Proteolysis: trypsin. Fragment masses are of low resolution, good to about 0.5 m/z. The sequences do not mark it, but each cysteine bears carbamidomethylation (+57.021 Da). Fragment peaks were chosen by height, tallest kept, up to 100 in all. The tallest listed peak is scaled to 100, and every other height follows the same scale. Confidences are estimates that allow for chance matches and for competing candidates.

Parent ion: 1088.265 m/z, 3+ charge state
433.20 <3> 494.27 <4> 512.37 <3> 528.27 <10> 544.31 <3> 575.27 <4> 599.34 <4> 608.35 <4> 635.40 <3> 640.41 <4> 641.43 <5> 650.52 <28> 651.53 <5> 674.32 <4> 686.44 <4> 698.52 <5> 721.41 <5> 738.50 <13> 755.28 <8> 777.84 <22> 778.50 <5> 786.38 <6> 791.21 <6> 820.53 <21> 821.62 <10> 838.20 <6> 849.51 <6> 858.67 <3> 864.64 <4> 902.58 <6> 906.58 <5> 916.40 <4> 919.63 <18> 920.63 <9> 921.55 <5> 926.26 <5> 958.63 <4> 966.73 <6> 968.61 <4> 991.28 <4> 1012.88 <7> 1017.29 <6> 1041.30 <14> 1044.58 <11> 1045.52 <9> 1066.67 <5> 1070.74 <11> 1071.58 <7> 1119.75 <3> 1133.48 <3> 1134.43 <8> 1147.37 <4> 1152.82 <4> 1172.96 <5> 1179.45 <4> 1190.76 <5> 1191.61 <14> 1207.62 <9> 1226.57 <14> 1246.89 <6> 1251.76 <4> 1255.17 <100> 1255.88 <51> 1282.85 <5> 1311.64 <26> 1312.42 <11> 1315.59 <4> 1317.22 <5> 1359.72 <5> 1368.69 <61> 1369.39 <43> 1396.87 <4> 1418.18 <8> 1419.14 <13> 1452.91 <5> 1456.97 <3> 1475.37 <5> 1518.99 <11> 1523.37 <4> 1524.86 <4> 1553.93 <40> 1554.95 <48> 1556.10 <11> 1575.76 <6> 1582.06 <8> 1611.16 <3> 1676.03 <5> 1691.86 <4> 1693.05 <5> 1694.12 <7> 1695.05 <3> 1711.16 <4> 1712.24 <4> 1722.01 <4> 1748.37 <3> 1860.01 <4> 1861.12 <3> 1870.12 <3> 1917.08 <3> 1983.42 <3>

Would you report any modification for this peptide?
No, there is none to report.

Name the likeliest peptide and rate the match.
INSNVNIGANSVVLQSVPSYSTVVGIPGHIVK (confident, 99%)

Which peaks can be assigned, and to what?
b5+ 528.27, y6+ 650.52, y6+ isotope 651.53, b7-NH3+ 738.50, y15++ 777.84, y8+ 820.53, y8+ isotope 821.62, y9-NH3+ 902.58, y9+ 919.63, y9+ isotope 920.63, y19++ 991.28, y11+ 1119.75, y23++ 1190.76, y24++ 1226.57, y25++ 1255.17, b13+ 1282.85, y26++ 1311.64, y27++ 1368.69, b29++ 1452.91, y14+ 1456.97, y15+ 1553.93, y15+ isotope 1554.95, y17-H2O+ 1722.01

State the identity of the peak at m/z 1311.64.
Ion: y26++. m/z: 1311.64. Corresponds to the last 26 residues (IGANSVVLQSVPSYSTVVGIPGHIVK), charge 2+.

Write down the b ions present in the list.
b5, b13 and b29.

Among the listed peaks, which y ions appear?
y6, y8, y9, y11, y14, y15, y19, y23, y24, y25, y26 and y27.

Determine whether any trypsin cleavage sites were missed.
No.